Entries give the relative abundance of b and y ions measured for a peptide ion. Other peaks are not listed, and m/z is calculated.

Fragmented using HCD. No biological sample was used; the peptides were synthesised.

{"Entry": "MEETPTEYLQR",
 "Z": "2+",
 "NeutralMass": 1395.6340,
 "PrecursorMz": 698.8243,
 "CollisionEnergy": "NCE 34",
 "mz_array": [175.119, 261.090, 303.178, 390.133, 405.211, 416.262, 453.738, 491.181, 504.261, 579.325, 708.367, 809.415, 906.468, 1007.516, 1136.558, 1265.601],
 "intensity_array": [9, 36, 4, 13, 1, 4, 11, 3, 2, 15, 9, 12, 100, 21, 27, 6],
 "label": ["y_1", "b_2", "y_2", "b_3", "y_6++", "y_3", "y_7++", "b_4", "y_8++", "y_4", "y_5", "y_6", "y_7", "y_8", "y_9", "y_10"]}

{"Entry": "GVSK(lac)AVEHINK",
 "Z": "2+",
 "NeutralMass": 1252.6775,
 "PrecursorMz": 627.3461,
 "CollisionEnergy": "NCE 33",
 "mz_array": [147.113, 157.097, 244.129, 258.145, 261.156, 370.208, 374.240, 405.727, 440.730, 444.245, 497.272, 505.785, 511.299, 515.282, 549.301, 554.293, 598.835, 614.351, 640.341, 739.410, 743.393, 810.447, 880.452, 993.536, 1010.563, 1097.595, 1107.579],
 "intensity_array": [12, 31, 13, 1, 37, 1, 14, 1, 1, 3, 7, 15, 31, 7, 40, 1, 2, 2, 30, 44, 2, 100, 12, 11, 19, 52, 6],
 "label": ["y_1", "b_2", "b_3", "b_5++", "y_2", "y_6++", "y_3", "y_7++", "b_8++", "b_4", "b_9++", "y_8++", "y_4", "b_5", "y_9++", "b_10++", "y_10++", "b_6", "y_5", "y_6", "b_7", "y_7", "b_8", "b_9", "y_8", "y_9", "b_10"]}

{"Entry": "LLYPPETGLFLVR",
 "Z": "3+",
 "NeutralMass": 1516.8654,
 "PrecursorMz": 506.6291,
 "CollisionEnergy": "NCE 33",
 "mz_array": [175.119, 194.139, 227.175, 267.674, 274.187, 387.271, 390.239, 487.292, 516.298, 534.340, 564.824, 584.344, 647.424, 704.445, 713.387, 805.493, 871.456, 934.536, 1031.588],
 "intensity_array": [31, 3, 31, 7, 28, 46, 7, 9, 11, 100, 30, 6, 19, 43, 5, 35, 11, 10, 29],
 "label": ["y_1", "y_3++", "b_2", "y_4++", "y_2", "y_3", "b_3", "b_4", "y_9++", "y_4", "y_10++", "b_5", "y_5", "y_6", "b_6", "y_7", "b_8", "y_8", "y_9"]}

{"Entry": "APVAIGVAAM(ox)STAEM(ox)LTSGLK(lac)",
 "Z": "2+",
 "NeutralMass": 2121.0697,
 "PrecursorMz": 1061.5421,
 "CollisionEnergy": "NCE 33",
 "mz_array": [169.097, 268.166, 339.203, 476.271, 509.308, 577.319, 608.377, 679.414, 690.403],
 "intensity_array": [63, 79, 50, 57, 43, 100, 61, 79, 65],
 "label": ["b_2", "b_3", "b_4", "y_4", "b_6", "y_5", "b_7", "b_8", "y_6"]}

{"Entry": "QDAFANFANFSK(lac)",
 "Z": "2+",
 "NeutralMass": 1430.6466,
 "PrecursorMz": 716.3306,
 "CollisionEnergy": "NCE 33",
 "mz_array": [219.134, 244.093, 306.166, 315.130, 453.234, 462.198, 533.235, 567.277, 638.314, 647.278, 794.347, 865.384, 979.427],
 "intensity_array": [78, 17, 100, 20, 16, 7, 4, 3, 2, 8, 3, 3, 2],
 "label": ["y_1", "b_2", "y_2", "b_3", "y_3", "b_4", "b_5", "y_4", "y_5", "b_6", "b_7", "b_8", "b_9"]}

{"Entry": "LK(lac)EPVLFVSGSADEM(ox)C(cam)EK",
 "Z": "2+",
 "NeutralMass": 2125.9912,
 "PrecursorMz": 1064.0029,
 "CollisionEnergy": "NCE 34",
 "mz_array": [147.113, 276.155, 314.207, 443.250, 540.303, 639.371],
 "intensity_array": [58, 13, 100, 67, 15, 17],
 "label": ["y_1", "y_2", "b_2", "b_3", "b_4", "b_5"]}

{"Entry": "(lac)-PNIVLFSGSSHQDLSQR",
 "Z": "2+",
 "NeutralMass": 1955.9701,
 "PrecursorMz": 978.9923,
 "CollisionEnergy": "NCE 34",
 "mz_array": [170.081, 175.119, 284.124, 303.178, 390.210, 397.208, 496.277, 503.294, 557.765, 601.281, 609.361, 618.321, 674.816, 731.358, 746.379, 756.429, 780.892, 883.438, 970.470, 1057.502, 1114.524, 1201.556, 1211.605, 1348.624, 1454.691, 1461.708, 1560.776, 1673.861, 1787.903],
 "intensity_array": [13, 11, 89, 3, 9, 100, 56, 23, 2, 6, 13, 5, 7, 6, 8, 2, 4, 8, 11, 8, 27, 52, 2, 55, 2, 58, 25, 1, 1],
 "label": ["b_1", "y_1", "b_2", "y_2", "y_3", "b_3", "b_4", "y_4", "y_10++", "y_11++", "b_5", "y_5", "y_12++", "y_13++", "y_6", "b_6", "y_14++", "y_7", "y_8", "y_9", "y_10", "y_11", "b_11", "y_12", "b_13", "y_13", "y_14", "y_15", "y_16"]}

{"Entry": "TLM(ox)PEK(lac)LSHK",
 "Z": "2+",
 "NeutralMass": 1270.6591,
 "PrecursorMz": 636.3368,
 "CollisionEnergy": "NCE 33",
 "mz_array": [147.113, 215.139, 284.172, 362.174, 371.204, 455.753, 484.288, 529.271, 684.404, 813.446, 910.499, 1057.535],
 "intensity_array": [11, 21, 7, 8, 8, 12, 5, 18, 9, 4, 100, 12],
 "label": ["y_1", "b_2", "y_2", "b_3", "y_3", "y_7++", "y_4", "y_8++", "y_5", "y_6", "y_7", "y_8"]}

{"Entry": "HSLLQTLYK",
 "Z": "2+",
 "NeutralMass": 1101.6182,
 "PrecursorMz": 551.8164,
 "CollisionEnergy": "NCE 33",
 "mz_array": [147.113, 225.098, 290.166, 310.176, 338.182, 340.690, 423.260, 451.266, 524.308, 579.325, 652.366, 680.373, 765.451, 793.457, 878.535, 956.520, 965.567],
 "intensity_array": [100, 87, 19, 88, 18, 10, 17, 24, 22, 30, 19, 37, 35, 34, 43, 9, 99],
 "label": ["y_1", "b_2", "b_5++", "y_2", "b_3", "b_6++", "y_3", "b_4", "y_4", "b_5", "y_5", "b_6", "y_6", "b_7", "y_7", "b_8", "y_8"]}

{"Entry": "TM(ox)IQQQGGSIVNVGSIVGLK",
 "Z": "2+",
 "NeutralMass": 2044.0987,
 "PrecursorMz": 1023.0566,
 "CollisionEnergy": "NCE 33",
 "mz_array": [147.113, 249.090, 260.197, 317.218, 362.174, 416.287, 490.233, 529.371, 616.403, 618.292, 673.424, 746.350, 772.493, 886.536, 985.604, 1098.688, 1185.720, 1242.742, 1299.763, 1427.822, 1555.880],
 "intensity_array": [17, 100, 7, 31, 40, 30, 18, 9, 14, 13, 52, 11, 20, 39, 37, 14, 10, 18, 74, 22, 17],
 "label": ["y_1", "b_2", "y_2", "y_3", "b_3", "y_4", "b_4", "y_5", "y_6", "b_5", "y_7", "b_6", "y_8", "y_9", "y_10", "y_11", "y_12", "y_13", "y_14", "y_15", "y_16"]}